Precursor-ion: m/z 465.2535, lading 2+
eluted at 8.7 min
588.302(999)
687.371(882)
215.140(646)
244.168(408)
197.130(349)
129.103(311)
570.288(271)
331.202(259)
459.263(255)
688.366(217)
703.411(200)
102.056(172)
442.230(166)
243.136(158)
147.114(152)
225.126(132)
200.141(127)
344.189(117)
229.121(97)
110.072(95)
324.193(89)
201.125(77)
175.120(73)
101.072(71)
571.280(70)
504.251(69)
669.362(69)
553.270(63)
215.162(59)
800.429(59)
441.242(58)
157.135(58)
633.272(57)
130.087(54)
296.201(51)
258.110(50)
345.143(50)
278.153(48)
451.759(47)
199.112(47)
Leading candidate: ELVEQSPK
Assignment confidence: firm, 99%
Matched intensity: 78% | From protein: 23S rRNA (Guanosine(2251)-2'-O)-methyltransferase RlmB (C3Y92_03130, A0A4P6HQK9) | Residues whose order the peaks leave open: E1-L2
Annotated peaks: {"147.114": "y1", "244.168": "y2", "331.202": "y3", "459.263": "y4", "588.302": "y5", "687.371": "y6", "344.189": "y6++", "243.136": "b2", "129.103": "y1-H2O", "130.087": "y1-NH3", "441.242": "y4-H2O", "442.230": "y4-NH3", "570.288": "y5-H2O", "571.280": "y5-NH3", "669.362": "y6-H2O", "225.126": "b2-H2O", "324.193": "b3-H2O", "102.056": "a1", "215.140": "a2", "201.125": "internal VE-CO", "229.121": "internal VE", "258.110": "internal EQ", "345.143": "internal EQS", "101.072": "Imm-Q"}

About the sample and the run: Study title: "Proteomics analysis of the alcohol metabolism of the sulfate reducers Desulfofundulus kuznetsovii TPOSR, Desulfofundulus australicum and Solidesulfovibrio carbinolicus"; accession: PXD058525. Recorded for this sample: material: cells; genotype: wild type; treatment: electron donor: ethanol; dose: 20 mM; medium: sulfate basal medium with cobalt and vitamin B12; time: mid-exponential phase. The proteins underwent trypsin digestion. These are HCD spectra acquired on Orbitrap Exploris 480.